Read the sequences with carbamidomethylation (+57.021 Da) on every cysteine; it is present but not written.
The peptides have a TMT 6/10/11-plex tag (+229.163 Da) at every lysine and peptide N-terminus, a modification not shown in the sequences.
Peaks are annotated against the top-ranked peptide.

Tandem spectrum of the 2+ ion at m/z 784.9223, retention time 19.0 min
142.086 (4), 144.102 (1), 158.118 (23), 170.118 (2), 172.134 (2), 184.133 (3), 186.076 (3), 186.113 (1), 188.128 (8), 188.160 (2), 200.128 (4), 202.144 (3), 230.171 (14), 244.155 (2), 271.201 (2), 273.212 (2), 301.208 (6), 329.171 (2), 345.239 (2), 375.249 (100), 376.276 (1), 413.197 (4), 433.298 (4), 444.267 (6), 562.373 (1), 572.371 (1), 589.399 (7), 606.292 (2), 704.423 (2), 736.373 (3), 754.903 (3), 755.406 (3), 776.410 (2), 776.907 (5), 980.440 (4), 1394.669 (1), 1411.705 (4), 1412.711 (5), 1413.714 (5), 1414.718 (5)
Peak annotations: 376.276 -> y1 +K | 433.298 -> y2 +G | 589.399 -> y3 +R | 704.423 -> y4 +D | 301.208 -> b1 +A | 444.267 -> b2 +E[+14.0157] | 736.373 -> b4 +YE | 980.440 -> b6 +ED | 572.371 -> y3-NH3 | 273.212 -> a1 | 776.410 -> precursor-NH3++ | 230.171 -> cleaved tag
Proposed peptide: AE[+14.0157]YEEDRGK (low)
Observed mass: 1567.830 Da

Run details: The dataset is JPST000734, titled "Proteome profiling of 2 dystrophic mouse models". The sample was sourced from Mus musculus. Peptides were generated by digestion with trypsin. Acquired on Q Exactive with HCD.